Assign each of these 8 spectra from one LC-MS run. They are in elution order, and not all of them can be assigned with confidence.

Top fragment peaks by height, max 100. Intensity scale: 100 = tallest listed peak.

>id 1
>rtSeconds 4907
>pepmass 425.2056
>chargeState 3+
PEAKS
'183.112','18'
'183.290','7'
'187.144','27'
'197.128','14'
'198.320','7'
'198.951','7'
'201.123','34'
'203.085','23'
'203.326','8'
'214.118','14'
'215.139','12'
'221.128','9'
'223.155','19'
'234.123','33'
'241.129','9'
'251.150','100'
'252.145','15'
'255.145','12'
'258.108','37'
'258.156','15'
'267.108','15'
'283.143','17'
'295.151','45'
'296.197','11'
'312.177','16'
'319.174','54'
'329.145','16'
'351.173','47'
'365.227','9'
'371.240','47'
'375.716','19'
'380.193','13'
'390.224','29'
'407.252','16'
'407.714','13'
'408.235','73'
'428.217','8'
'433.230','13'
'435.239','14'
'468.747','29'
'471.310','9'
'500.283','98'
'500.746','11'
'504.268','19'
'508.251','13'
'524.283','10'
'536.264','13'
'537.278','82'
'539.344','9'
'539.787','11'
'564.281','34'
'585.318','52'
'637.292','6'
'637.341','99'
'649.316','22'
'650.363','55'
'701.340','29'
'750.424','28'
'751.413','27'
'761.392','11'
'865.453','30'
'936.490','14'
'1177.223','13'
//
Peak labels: b2 (203.09); y2-64 (258.16); y5-64^2 (319.17); y5^2 (351.17); y3-64 (371.24); y6-64^2 (375.72); y6^2 (407.71); y3 (435.24); y8-64^2 (468.75); y4-64 (500.28); y8^2 (500.75); y9-64^2 (504.27); y9^2 (536.26); y4 (564.28); y5-64 (637.34); y5 (701.34); y6-64 (750.42); y7-64 (865.45); y8-64 (936.49)
Suggested sequence: MAAADLHELM(ox)R - 0.90

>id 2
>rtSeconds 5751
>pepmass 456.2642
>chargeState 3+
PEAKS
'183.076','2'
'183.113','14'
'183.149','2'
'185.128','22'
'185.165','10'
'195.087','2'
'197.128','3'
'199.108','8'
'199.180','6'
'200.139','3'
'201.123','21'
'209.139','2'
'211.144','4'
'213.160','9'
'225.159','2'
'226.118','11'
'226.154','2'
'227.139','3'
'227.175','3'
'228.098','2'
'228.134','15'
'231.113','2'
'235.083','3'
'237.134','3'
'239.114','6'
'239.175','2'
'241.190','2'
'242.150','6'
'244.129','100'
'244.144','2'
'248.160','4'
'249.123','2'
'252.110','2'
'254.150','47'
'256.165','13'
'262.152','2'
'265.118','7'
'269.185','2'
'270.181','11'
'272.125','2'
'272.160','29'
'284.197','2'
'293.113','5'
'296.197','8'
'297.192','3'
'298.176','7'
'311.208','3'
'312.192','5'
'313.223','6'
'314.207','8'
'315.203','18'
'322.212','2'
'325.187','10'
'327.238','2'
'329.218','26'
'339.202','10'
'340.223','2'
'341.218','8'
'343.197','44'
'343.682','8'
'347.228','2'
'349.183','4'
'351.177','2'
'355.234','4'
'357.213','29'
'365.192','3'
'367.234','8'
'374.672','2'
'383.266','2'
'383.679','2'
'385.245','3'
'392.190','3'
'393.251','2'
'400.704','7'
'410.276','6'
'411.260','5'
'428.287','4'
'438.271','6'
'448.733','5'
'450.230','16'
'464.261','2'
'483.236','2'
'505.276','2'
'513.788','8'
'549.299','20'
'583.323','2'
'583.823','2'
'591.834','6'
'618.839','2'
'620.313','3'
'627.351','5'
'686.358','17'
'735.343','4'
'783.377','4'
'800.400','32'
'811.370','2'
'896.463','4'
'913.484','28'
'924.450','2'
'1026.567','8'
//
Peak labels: b2 (185.13); AGV internal (228.13); b3 (242.15); y2-18 (244.14); y2 (262.15); GVI internal (270.18); a4 (313.22); b4 (341.22); y6^2 (343.68); y3 (349.18); NHV internal (351.18); LNH internal (365.19); GVIL internal (383.27); y7-17^2 (392.19); y7^2 (400.70); y8-17^2 (448.73); y4 (450.23); LNHV internal (464.26); y9-17^2 (505.28); y9^2 (513.79); y5 (549.30); y11-17^2 (583.32); y11-17^2 13C (583.82); y11^2 (591.83); y12-17^2 (618.84); y12^2 (627.35); y6 (686.36); y7-17 (783.38); y7 (800.40); y8-17 (896.46); y8 (913.48); y9 (1026.57)
Suggested sequence: IAGVILNHVTSSR - 0.99

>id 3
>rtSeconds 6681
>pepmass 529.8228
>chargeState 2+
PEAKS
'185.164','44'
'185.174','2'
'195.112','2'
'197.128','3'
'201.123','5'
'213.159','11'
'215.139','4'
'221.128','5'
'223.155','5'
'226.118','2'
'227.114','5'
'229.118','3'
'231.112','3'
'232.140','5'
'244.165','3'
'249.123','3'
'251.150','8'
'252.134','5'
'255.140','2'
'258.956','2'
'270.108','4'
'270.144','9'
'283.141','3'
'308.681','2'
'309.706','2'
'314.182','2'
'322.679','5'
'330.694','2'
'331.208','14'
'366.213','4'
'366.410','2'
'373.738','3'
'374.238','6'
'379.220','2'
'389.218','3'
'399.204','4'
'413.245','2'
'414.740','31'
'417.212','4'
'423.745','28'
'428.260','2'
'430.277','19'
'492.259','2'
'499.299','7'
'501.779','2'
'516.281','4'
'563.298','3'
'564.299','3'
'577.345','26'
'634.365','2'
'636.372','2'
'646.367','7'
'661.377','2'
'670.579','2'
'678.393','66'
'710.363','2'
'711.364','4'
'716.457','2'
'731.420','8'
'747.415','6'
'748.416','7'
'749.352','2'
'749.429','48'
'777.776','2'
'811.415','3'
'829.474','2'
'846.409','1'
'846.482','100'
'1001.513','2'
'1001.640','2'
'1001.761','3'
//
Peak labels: a2 (185.16); b2 (213.16); TF-28 internal (221.13); TF-18 internal (231.11); y2 (232.14); TF internal (249.12); PAT-18 internal (252.13); PAT internal (270.14); y3-17 (314.18); y6-18^2 (330.69); y3 (331.21); y7-18^2 (366.21); y8-18^2 (414.74); PATF internal (417.21); y8^2 (423.75); y4 (430.28); PATFV internal (516.28); y5 (577.35); y6 (678.39); y7-18 (731.42); y7 (749.43); y8 (846.48)
Suggested sequence: VIPATFVVGR - 0.99

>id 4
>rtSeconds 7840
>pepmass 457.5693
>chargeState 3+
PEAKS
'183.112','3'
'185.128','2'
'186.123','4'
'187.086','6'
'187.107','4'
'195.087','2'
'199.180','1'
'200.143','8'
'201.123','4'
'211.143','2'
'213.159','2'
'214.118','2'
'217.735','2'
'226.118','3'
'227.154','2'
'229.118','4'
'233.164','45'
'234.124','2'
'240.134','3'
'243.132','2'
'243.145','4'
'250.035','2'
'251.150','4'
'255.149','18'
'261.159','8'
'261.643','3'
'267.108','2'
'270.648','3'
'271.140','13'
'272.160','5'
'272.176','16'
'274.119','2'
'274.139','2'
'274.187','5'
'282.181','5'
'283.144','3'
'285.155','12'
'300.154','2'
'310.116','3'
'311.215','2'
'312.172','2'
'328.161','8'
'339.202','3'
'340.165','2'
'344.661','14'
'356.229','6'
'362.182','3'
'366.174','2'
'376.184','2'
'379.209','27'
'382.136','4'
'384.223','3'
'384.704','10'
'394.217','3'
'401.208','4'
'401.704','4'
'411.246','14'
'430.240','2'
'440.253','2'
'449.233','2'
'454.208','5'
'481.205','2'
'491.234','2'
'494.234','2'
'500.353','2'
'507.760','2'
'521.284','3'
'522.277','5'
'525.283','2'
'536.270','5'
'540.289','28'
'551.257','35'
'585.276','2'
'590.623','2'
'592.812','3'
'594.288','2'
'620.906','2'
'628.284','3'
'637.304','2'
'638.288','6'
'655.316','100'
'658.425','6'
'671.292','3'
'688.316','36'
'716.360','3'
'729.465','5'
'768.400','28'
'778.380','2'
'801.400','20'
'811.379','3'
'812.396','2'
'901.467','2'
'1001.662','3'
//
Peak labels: GNV internal (271.14); a2 (272.18); LGN internal (285.16); HGD internal (310.12); y6^2 (344.66); y3-17 (362.18); y3 (379.21); LGNV internal (384.22); y7^2 (401.21); b4-17 (454.21); y4 (494.23); y9^2 (507.76); y10^2 (536.27); y5 (551.26); y11^2 (592.81); y6-17 (671.29); y6 (688.32); y7 (801.40)
Suggested sequence: WLGNVLHGDFGR - 0.99

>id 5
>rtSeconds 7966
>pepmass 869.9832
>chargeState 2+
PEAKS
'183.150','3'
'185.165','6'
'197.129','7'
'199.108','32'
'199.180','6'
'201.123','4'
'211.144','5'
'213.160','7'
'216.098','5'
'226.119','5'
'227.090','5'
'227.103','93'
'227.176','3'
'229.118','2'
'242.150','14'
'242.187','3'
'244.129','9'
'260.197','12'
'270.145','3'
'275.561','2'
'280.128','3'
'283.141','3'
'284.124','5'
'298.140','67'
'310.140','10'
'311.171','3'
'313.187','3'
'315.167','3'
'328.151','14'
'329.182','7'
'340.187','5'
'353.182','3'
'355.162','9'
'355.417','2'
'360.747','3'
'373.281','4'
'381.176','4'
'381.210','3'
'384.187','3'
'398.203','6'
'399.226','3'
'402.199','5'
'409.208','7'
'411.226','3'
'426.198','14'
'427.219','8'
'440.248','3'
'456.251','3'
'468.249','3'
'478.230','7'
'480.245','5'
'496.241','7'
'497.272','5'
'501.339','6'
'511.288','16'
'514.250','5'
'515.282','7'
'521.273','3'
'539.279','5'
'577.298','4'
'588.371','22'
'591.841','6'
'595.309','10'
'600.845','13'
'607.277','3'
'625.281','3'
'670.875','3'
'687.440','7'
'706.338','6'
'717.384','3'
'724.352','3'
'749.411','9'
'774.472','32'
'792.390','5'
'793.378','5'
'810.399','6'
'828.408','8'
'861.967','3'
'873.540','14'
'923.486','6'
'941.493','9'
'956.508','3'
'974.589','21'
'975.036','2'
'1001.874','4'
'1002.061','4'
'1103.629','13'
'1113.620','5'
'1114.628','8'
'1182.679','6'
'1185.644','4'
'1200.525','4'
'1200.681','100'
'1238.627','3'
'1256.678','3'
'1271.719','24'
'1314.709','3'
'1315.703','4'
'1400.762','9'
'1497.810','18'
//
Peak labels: b3 (242.15); y2-18 (242.19); y2 (260.20); PEA-18 internal (280.13); PEA internal (298.14); PET-18 internal (310.14); SQI-18 internal (311.17); VSQ internal (315.17); PET internal (328.15); SQI internal (329.18); LPE internal (340.19); y3 (373.28); SVSQ internal (402.20); ALPE internal (411.23); PETV internal (427.22); a5 (440.25); b5 (468.25); y4 (501.34); a6 (511.29); PETVS internal (514.25); b6-18 (521.27); b6 (539.28); y5 (588.37); y11-18^2 (591.84); y11^2 (600.85); PEAPET internal (625.28); y6 (687.44); y14^2 (749.41); y7 (774.47); y8 (873.54); y9 (974.59); y10 (1103.63); y11-18 (1182.68); y11 (1200.68); b13 (1238.63); y12 (1271.72); y13 (1400.76); y14 (1497.81)
Suggested sequence: GALPEAPETVSVSQIIK - 0.99

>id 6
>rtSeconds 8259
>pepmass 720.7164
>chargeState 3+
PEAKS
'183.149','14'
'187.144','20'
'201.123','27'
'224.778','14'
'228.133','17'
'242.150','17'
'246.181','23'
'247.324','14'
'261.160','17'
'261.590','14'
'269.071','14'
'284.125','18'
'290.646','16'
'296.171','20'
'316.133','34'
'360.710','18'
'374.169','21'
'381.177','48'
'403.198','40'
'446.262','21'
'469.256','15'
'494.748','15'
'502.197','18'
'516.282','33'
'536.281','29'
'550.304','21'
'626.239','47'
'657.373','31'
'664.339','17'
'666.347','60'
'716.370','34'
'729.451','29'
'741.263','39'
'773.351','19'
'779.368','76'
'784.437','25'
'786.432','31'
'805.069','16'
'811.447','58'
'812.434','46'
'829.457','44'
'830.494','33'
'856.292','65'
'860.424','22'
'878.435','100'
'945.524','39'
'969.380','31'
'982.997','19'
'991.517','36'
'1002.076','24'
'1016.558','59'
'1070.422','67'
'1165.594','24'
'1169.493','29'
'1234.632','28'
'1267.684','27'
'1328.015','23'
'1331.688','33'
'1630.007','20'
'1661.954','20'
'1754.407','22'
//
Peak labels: y2 (246.18); b3-18 (296.17); PAM(ox) internal (316.13); PSAF internal (403.20); y4 (446.26); PAM(ox)AD internal (502.20); PSAFL internal (516.28); y13^2 (666.35); b7 (716.37); y7 (729.45); b8-18 (811.45); b8-17 (812.43); b8 (829.46); y8 (830.49); y9 (945.52); y10 (1016.56); y12 (1234.63); y13-64 (1267.68); y13 (1331.69)
Suggested sequence: QGKPSAFLPAM(ox)ADTGLLEAVK - 0.90

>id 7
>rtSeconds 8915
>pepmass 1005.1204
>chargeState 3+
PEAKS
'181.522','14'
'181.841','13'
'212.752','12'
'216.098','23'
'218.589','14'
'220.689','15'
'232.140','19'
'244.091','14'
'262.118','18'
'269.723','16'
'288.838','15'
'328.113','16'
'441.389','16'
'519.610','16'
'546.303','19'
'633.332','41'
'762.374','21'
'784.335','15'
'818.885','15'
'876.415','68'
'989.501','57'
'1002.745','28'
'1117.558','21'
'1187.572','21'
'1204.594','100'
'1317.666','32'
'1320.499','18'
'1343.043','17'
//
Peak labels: SQ internal (216.10); y2 (232.14); NE internal (244.09); b3 (262.12); PDD internal (328.11); y5 (546.30); y6 (633.33); y7 (762.37); b7 (784.34); y8 (876.42); y9 (989.50); y10 (1117.56); y11-17 (1187.57); y11 (1204.59); y12 (1317.67)
Suggested sequence: GFGFVEM(ox)PDDAEANEAISQLNESSLNGR - 0.90

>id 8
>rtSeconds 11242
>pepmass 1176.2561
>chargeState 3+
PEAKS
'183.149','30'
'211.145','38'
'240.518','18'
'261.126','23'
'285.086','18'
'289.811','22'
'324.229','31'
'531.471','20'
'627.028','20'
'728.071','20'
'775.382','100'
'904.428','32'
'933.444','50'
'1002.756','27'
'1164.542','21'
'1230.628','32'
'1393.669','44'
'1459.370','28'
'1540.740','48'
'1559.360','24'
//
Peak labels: PL-28 internal (183.15); PL internal (211.15); LM(ox) internal (261.13); PLI internal (324.23); y7 (775.38); y8 (904.43); b8 (933.44); y10 (1164.54); b12 (1393.67); b13 (1540.74)
Suggested sequence: LLDYGYHAPTVYFPLIVSEALM(ox)IEPTETEAK - 0.60; else anything else - 0.40

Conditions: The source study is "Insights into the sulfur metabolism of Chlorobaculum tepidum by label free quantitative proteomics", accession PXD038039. Biological source: Chlorobaculum tepidum TLS. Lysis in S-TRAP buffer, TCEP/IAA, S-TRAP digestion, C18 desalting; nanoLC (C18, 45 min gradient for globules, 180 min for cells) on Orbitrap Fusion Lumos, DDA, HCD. Sample conditions: material: whole cell lysate; time: 20 hours post incubation. Digestion: trypsin. Fragmented by HCD.